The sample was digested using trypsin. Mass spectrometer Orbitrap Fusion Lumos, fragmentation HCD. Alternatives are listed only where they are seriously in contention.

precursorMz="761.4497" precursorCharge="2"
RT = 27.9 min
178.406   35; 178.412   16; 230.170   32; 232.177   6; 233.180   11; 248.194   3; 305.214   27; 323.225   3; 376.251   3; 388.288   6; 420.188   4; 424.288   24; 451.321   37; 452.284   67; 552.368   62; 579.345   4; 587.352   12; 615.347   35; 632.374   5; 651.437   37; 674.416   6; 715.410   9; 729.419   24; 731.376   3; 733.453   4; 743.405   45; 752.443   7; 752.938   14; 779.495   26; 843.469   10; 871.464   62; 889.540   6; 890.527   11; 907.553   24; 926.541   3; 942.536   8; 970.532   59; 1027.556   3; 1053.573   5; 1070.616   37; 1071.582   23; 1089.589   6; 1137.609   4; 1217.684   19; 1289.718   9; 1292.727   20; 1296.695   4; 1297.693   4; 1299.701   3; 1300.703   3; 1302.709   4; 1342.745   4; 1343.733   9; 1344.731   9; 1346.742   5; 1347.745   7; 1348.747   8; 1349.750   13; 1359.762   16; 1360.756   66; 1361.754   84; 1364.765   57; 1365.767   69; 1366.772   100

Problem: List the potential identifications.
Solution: [TMTpro]-FYQQVTK[TMTpro]
Match probability: 0.99

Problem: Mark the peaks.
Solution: 451.321 y1 | 552.368 y2 | 651.437 y3 | 779.495 y4 | 907.553 y5 | 1070.616 y6 | 452.284 b1 | 615.347 b2 | 743.405 b3 | 871.464 b4 | 970.532 b5 | 1071.582 b6 | 889.540 y5-H2O | 890.527 y5-NH3 | 1053.573 b6-H2O | 424.288 a1 | 587.352 a2 | 715.410 a3 | 843.469 a4 | 942.536 a5 | 752.443 prec-H2O²⁺ | 752.938 prec-NH3²⁺ | 420.188 int YQQ | 305.214 whole tag